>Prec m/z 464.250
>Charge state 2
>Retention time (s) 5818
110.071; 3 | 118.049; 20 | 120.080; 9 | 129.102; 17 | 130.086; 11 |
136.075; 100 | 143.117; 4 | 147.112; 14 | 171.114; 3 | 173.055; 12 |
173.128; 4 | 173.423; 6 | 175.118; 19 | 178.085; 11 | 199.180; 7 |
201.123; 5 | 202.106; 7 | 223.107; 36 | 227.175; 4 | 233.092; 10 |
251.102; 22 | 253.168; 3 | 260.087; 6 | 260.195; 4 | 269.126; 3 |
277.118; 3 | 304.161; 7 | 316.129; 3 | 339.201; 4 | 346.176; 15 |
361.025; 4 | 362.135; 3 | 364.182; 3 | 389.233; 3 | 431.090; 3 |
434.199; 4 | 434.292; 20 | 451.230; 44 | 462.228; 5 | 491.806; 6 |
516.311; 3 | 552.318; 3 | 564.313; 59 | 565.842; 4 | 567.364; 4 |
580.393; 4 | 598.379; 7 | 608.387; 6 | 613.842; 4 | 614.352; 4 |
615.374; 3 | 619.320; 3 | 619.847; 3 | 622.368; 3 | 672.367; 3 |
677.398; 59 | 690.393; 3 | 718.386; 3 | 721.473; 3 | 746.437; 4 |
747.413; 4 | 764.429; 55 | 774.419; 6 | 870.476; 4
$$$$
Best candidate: YSLLFER - confident, 99%
Observed mass: 926.485 Da
Residues the ladder does not order: none
Assigned peaks: 175.118 -> y1; 304.161 -> y2; 451.230 -> y3; 564.313 -> y4; 677.398 -> y5; 339.201 -> y5++; 764.429 -> y6; 251.102 -> b2; 364.182 -> b3; 434.199 -> y3-NH3; 233.092 -> b2-H2O; 346.176 -> b3-H2O; 223.107 -> a2; 173.128 -> int. SL-CO; 199.180 -> int. LL-CO; 201.123 -> int. SL; 227.175 -> int. LL; 277.118 -> int. FE; 120.080 -> imm(F); 136.075 -> imm(Y)

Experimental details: Sample conditions: material: cell lysate; treatment: vehicle (DMSO); time: 4 h. enzyme=trypsin. The measurements were made on Orbitrap Fusion.